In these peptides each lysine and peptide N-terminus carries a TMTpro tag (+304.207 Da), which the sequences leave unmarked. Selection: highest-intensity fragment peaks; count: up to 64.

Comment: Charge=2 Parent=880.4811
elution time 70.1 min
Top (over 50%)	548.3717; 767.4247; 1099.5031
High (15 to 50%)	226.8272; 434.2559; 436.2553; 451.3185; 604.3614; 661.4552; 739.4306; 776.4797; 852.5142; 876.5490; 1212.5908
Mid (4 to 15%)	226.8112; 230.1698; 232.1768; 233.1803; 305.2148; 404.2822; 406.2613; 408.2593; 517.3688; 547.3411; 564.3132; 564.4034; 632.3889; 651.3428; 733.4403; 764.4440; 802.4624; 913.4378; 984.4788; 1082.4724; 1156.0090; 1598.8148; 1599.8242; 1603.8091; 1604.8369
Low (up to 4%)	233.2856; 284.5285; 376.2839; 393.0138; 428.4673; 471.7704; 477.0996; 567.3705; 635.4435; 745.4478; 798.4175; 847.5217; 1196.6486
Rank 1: MQSFDADIPK [0.99]
Chemical formula: C66[13C]14H128N14[15N]4O23S
Calculated mass: 1758.9472 Da
Error: +0.3 ppm
Explained intensity: 39%
Backbone bonds with an ion: 9 of 9
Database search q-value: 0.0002
Measured neutral mass: 1758.948 Da
Residues whose order the peaks leave open: none
Annotation: y_1 451.3185, y_2 548.3717, y_3 661.4552, y_4 776.4797, y_5 847.5217, y_8 1196.6486, b_1 436.2553, b_2 564.3132, b_3 651.3428, b_4 798.4175, b_5 913.4378, b_6 984.4788, b_7 1099.5031, b_8 1212.5908, b_7-NH3 1082.4724, a_1 408.2593, tag ion 305.2148

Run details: Digestion of the proteins employed trypsin. The measurements were made on Orbitrap Fusion Lumos.